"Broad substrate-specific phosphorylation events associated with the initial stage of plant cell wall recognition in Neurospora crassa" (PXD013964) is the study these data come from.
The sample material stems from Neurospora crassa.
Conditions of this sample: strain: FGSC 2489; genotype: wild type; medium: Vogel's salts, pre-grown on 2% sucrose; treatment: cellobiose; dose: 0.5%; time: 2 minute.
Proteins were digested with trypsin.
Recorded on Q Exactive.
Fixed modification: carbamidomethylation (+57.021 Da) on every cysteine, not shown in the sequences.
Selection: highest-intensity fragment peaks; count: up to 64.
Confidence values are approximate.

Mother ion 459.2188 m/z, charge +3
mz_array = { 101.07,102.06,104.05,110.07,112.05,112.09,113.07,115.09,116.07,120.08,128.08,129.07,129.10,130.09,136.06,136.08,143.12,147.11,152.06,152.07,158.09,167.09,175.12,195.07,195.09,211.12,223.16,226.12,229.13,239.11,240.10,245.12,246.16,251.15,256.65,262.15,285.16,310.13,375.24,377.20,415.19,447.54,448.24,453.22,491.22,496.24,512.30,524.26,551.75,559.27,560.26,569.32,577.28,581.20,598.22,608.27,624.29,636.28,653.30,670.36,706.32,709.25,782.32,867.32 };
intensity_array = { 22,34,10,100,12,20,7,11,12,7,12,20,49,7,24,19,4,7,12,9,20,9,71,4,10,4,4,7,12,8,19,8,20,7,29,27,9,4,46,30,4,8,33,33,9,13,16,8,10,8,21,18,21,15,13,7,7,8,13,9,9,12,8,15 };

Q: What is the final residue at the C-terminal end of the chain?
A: Residue: arginine (R).

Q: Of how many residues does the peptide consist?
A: 11 amino acid residues.

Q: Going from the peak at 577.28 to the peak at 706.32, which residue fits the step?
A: The spacing comes out at 129.04. That corresponds to glutamate (E), residue mass 129.04.

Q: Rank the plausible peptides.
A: QQQREEEAMAR (confidence 99%)

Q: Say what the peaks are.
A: a1 at 101.07, imm(E) at 102.06, imm(M) at 104.05, imm(R-NH3) at 112.09, y1-NH3 at 158.09, y1 at 175.12, a2 at 229.13, b2-H2O at 239.11, b2-NH3 at 240.10, y2 at 246.16, y3 at 377.20, int REE at 415.19, y4 at 448.24, parent-H2O+++ at 453.22, b8-H2O++ at 491.22, y8++ at 496.24, b4-NH3 at 524.26, y9-NH3++ at 551.75, y5-H2O at 559.27, y9++ at 560.26, y5 at 577.28, y10++ at 624.29, b5-NH3 at 653.30, y6 at 706.32

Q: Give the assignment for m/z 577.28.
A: It is y5 at m/z 577.28: the last 5 residues (EAMAR), charge 1+.

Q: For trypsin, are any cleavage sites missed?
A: 1; cleavage was missed after R4.

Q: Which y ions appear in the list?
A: y1, y2, y3, y4, y5, y6, y8, y9 and y10.